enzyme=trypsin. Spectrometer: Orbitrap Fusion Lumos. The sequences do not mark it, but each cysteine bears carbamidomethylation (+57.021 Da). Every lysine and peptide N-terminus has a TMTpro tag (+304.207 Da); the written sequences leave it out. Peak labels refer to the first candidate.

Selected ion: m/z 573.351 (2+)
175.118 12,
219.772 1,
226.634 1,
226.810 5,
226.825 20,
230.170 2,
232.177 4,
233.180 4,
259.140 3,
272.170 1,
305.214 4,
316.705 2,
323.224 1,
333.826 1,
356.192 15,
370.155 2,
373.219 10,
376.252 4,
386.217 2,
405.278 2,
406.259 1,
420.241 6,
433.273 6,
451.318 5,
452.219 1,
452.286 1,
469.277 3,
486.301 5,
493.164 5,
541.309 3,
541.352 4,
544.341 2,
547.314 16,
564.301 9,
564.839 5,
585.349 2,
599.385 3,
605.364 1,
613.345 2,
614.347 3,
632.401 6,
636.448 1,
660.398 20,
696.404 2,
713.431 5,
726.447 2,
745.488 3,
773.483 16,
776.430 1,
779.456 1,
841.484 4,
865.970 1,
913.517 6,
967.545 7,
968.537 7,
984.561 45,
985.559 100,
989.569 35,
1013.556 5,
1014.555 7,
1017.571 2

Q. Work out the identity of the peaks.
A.
175.118  y1
373.219  y3
486.301  y4
599.385  y5
713.431  y6
433.273  b1
547.314  b2
660.398  b3
773.483  b4
259.140  y2-NH3
356.192  y3-NH3
469.277  y4-NH3
696.404  y6-NH3
405.278  a1
632.401  a3
745.488  a4
564.839  precursor-NH3 2+
305.214  tag ion

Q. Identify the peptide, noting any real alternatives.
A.
  QNILPTR	0.98

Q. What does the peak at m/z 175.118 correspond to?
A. The peak at m/z 175.118 is the ion y1, which here means the last residue (R), charge 1+.